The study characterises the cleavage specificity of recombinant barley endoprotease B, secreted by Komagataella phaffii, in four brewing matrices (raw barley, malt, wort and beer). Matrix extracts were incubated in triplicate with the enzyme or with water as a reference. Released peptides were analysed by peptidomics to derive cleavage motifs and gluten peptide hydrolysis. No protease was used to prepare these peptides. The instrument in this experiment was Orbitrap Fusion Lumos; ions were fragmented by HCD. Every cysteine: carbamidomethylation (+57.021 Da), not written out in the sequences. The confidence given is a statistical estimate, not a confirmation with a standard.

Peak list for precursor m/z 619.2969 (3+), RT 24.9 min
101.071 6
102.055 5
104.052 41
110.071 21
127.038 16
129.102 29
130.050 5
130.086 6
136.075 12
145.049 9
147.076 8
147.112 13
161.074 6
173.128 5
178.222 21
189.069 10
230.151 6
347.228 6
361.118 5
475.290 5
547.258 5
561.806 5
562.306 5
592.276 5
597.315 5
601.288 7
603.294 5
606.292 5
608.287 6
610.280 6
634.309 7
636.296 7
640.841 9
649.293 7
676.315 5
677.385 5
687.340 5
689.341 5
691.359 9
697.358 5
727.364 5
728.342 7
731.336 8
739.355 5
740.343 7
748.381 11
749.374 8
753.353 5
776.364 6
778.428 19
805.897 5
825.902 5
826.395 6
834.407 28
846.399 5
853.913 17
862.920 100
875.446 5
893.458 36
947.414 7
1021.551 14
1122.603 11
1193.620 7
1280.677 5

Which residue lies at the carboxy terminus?
It is lysine (K).

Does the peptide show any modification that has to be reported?
Nope.

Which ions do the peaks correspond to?
mz,ion
147.112,y1 +K
347.228,y3 +TV
475.290,y5 +GA
677.385,y7 +TT
778.428,y8 +T
893.458,y9 +D
1021.551,y10 +K
1122.603,y11 +T
561.806,y11++
1193.620,y12 +A
597.315,y12++
1280.677,y13 +S
640.841,y13++
691.359,y14++ +T
748.381,y15++ +N
805.897,y16++ +D
834.407,y17++ +G
862.920,y18++ +G
189.069,b2 +MG
361.118,b4 +GD
129.102,y1-H2O
130.086,y1-NH3
875.446,y9-H2O
825.902,y17-NH3++
853.913,y18-H2O++
161.074,a2
230.151,internal TK
104.052,Imm-M
562.306,y11++ M+1

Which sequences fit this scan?
#1 MGGDNTSATKDTTTGATVK	0.99

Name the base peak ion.
The peak at m/z 862.920 is the ion y18++, which here means the last 18 residues (GGDNTSATKDTTTGATVK), charge 2+.

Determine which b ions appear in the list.
b2 and b4.

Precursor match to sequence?
That is an error of +3.2 ppm, since the calculated m/z is 619.2949.